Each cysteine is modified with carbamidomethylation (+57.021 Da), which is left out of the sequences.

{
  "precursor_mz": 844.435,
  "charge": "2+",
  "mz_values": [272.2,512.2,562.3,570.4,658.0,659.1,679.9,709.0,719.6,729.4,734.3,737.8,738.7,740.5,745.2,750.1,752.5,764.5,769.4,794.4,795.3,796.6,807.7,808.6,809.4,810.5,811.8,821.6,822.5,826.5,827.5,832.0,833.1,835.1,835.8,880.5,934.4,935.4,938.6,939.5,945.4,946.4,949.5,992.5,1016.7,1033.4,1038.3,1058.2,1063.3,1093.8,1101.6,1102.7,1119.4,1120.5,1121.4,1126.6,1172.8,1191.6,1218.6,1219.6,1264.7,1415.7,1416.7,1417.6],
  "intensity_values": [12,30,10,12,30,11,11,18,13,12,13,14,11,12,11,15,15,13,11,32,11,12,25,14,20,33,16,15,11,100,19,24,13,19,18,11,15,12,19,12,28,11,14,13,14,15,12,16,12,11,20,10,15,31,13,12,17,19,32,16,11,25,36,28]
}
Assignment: AISDEAYELALSHIR
Certainty: firm
Modified residues: none | Calculated monoisotopic mass: 1686.8577 Da | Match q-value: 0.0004 | Source protein: AAA+ ATPase domain-containing protein (KP509_22G054100, A0A8T2S842) | Protein's organism: Ceratopteris richardii | Stretches of unproven order: A1-I2, D4-E5, S12-R15
Fragment assignments: 1416.7 -> y12, 512.2 -> y4, 1417.6 -> y12 13C, 809.4 -> y7, 1101.6 -> y9, 938.6 -> y8, 709.0 -> y12(2+), 1172.8 -> y10, 752.5 -> y13(2+), 750.1 -> b7, 992.5 -> b9, 939.5 -> y8 13C, 272.2 -> b3, 1063.3 -> b10, 1102.7 -> y9 13C

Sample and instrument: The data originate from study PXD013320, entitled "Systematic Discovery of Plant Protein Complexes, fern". Derived from Ceratopteris richardii. The sample: run type: fraction series; material: frond extract; extract: native extract, size exclusion chromatography. Digestion: trypsin. The instrument in this experiment was Orbitrap Fusion. MS2 resolution: low (0.5 m/z tolerance).